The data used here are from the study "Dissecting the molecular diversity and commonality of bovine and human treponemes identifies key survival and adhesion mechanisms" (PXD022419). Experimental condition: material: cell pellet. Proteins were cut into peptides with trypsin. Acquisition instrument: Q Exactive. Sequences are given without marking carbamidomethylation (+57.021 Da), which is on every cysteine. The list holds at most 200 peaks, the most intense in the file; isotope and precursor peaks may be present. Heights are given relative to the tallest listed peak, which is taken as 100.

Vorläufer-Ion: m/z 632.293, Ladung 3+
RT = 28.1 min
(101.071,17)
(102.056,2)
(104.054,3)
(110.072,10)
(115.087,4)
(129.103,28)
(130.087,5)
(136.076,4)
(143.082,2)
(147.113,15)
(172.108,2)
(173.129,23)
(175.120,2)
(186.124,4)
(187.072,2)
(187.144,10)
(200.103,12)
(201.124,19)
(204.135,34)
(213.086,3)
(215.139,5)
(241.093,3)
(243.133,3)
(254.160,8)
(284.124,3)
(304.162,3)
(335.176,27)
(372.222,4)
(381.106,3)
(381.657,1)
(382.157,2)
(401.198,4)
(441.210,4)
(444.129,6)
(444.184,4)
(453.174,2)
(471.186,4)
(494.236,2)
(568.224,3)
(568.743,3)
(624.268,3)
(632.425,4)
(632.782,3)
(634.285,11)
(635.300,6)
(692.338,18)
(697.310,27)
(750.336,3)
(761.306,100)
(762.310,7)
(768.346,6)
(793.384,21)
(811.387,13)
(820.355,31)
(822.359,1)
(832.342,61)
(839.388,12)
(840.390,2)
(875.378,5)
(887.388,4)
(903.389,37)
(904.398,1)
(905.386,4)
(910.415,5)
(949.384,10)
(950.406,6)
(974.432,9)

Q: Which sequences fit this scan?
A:
1. RPM[+15.9949]MNDAAAQTGNSVMGK: high, 85%
2. RPMM[+15.9949]NDAAAQTGNSVMGK: very low, 15%

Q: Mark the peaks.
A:
- Q immonium, 101.071
- M immonium, 104.054
- int(AA-CO), 115.087
- y1-H2O, 129.103
- y1-NH3, 130.087
- int(AA), 143.082
- y1, 147.113
- int(AQ-CO), 172.108
- y2-H2O, 186.124
- int(DA), 187.072
- int(AQ), 200.103
- y2, 204.135
- b2, 254.160
- y3, 335.176
- b3, 401.198
- y7, 692.338
- b6-CH4SO, 697.310
- b6, 761.306
- b6 isotope, 762.310
- b7-CH4SO, 768.346
- y8, 793.384
- b7, 832.342
- b8-CH4SO, 839.388
- b8-CH4SO isotope, 840.390
- b8, 903.389
- b8 isotope, 904.398
- b9-CH4SO, 910.415
- b9, 974.432

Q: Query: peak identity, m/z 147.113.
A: m/z 147.113 is due to y1, that is, the last residue (K), charge 1+.

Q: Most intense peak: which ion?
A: m/z 761.306 is due to b6, that is, the first 6 residues (RPMMND), charge 1+.

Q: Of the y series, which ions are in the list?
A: y1, y2, y3, y7 and y8.